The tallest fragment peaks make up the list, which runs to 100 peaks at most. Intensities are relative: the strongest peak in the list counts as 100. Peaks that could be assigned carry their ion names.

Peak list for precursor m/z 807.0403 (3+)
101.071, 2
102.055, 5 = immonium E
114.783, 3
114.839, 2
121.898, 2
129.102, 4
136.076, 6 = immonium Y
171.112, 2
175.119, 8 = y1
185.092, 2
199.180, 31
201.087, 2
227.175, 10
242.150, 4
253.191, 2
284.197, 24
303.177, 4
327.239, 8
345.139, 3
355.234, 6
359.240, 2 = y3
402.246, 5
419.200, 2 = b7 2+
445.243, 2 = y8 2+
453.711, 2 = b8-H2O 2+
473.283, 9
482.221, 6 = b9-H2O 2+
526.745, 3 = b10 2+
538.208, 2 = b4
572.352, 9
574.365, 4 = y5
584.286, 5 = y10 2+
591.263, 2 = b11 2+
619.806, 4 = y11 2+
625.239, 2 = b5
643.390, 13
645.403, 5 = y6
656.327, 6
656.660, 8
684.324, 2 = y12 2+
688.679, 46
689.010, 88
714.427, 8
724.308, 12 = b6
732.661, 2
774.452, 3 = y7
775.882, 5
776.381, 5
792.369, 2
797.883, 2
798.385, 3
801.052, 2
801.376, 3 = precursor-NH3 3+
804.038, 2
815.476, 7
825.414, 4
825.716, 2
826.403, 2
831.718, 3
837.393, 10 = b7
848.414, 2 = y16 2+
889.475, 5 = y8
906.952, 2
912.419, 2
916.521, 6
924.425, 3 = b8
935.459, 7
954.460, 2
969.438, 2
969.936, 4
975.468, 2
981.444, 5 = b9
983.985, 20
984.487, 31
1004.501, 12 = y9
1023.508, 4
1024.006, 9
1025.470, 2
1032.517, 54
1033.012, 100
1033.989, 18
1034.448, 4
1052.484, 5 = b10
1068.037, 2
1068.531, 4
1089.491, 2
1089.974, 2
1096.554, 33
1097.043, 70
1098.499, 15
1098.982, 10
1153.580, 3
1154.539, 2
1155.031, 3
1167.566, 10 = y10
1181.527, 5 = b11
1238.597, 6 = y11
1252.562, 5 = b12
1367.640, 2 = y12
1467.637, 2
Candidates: {"RYCDSVISGAEAYDDEASKALR": "90%"}
Theoretical neutral mass: 2418.1122 Da
Precursor error: -5.4 ppm
Intensity explained: 17%
Backbone bonds with an ion: 16 of 21
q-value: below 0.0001
From protein: Methionine--tRNA ligase (Amuc_2103, B2UPN4)
Organism: Akkermansia muciniphila
Measured neutral mass: 2418.099 Da
Residues whose order the peaks leave open: R1-D4, S18-K19, A20-L21
Apparently also in the isolation window: MDGYRESGSAGNAGLKVEDQELTTAAVAVGAR, charge 4, m/z 806.65; its peaks: y3 303.177, y4 402.246, y5 473.283, y6 572.352, y7 643.390, y8 714.427, y9 815.476, y10 916.521

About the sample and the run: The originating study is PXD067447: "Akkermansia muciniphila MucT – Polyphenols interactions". The sample under study is from Akkermansia muciniphila ATCC BAA-835. Conditions of this sample: strain: MucT (ATCC BAA-835); material: cells; medium: basal medium; treatment: vehicle control; time: 21 h. Protease for the digest: trypsin. The mass spectrometer used was Orbitrap Exploris 480, with HCD as the fragmentation method.